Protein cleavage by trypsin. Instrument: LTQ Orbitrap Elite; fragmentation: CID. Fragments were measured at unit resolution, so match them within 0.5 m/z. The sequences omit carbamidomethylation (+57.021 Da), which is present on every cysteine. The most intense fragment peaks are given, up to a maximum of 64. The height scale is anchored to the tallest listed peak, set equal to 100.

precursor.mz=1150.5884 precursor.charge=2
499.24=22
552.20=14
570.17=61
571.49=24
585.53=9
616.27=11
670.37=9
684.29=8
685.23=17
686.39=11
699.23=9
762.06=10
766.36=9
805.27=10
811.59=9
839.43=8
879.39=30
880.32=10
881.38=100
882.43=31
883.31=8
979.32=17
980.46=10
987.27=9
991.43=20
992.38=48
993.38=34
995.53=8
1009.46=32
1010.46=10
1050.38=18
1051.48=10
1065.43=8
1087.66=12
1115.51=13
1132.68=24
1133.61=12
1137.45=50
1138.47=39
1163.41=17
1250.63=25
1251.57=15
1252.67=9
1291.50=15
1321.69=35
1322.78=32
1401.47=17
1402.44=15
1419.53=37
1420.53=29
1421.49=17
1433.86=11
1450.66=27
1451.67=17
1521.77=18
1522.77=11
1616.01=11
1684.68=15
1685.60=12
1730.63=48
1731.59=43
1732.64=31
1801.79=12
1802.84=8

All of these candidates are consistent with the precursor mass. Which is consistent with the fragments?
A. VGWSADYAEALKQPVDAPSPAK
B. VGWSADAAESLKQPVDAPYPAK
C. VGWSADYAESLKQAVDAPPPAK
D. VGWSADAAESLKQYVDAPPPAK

A, sequence VGWSADYAEALKQPVDAPSPAK.

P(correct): 99%
Peak identities: y5 (499.24) | y6-H2O (552.20) | y6 (570.17) | b6 (616.27) | y7 (685.23) | y8-H2O (766.36) | y9 (881.38) | y9 iso1 (882.43) | b9 (979.32) | b9 iso1 (980.46) | y10-H2O (991.43) | y10-NH3 (992.38) | y10-NH3 iso1 (993.38) | y10 (1009.46) | y10 iso1 (1010.46) | b10 (1050.38) | b10 iso1 (1051.48) | y11 (1137.45) | y11 iso1 (1138.47) | b11 (1163.41) | y12 (1250.63) | y12 iso1 (1251.57) | b12 (1291.50) | y13 (1321.69) | y13 iso1 (1322.78) | b13 (1419.53) | b13 iso1 (1420.53) | y14 (1450.66) | y14 iso1 (1451.67) | y15 (1521.77) | y15 iso1 (1522.77) | y16 (1684.68) | y16 iso1 (1685.60) | b16 (1730.63) | b16 iso1 (1731.59) | b17 (1801.79) | b17 iso1 (1802.84)